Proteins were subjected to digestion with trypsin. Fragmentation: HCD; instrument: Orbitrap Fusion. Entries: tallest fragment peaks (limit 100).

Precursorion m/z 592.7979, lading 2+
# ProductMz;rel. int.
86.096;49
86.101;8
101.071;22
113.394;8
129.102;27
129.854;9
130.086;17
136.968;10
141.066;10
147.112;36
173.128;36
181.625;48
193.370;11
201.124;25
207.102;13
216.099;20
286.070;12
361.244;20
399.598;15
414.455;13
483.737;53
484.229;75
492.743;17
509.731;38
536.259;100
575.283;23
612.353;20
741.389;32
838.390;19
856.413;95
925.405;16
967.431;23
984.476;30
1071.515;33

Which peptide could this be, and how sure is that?
LSQDENHTIK - 99%

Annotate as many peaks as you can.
[(536.259, "y9++"), (856.413, "y7"), (484.229, "y8-NH3++"), (483.737, "y8-H2O++"), (86.096, "Imm-L/I"), (173.128, "a2"), (147.112, "y1"), (1071.515, "y9"), (741.389, "y6"), (984.476, "y8"), (129.102, "y1-H2O"), (201.124, "b2"), (101.071, "Imm-Q"), (216.099, "internal-SQ"), (612.353, "y5"), (361.244, "y3"), (130.086, "y1-NH3"), (492.743, "y8++"), (925.405, "b8")]